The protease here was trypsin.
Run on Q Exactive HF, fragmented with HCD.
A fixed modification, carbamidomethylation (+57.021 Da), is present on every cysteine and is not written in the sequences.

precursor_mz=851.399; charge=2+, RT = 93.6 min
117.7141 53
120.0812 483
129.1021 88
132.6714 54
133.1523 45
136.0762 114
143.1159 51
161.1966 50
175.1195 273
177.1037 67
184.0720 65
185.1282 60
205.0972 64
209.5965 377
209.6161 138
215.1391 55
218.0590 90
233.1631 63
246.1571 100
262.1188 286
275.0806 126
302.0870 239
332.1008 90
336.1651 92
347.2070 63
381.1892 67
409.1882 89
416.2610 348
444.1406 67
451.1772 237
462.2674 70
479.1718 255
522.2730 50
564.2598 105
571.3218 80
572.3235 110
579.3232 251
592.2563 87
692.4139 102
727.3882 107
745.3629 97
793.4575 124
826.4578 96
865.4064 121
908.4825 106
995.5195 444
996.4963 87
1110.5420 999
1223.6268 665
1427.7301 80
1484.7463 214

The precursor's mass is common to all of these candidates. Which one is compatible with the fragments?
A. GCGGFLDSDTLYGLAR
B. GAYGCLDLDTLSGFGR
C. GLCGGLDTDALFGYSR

Result: A, GCGGFLDSDTLYGLAR.

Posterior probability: 99%
Peak labels: 120.0812 (imm(F)), 136.0762 (imm(Y)), 175.1195 (y1), 177.1037 (internal GF-CO), 185.1282 (internal LA), 205.0972 (internal GF), 215.1391 (internal TL), 218.0590 (b2), 246.1571 (y2), 262.1188 (internal GGF), 275.0806 (b3), 332.1008 (b4), 416.2610 (y4), 451.1772 (a5), 479.1718 (b5), 564.2598 (a6), 579.3232 (y5), 592.2563 (b6), 692.4139 (y6), 793.4575 (y7), 908.4825 (y8), 995.5195 (y9), 1110.5420 (y10), 1223.6268 (y11), 1427.7301 (y13), 1484.7463 (y14)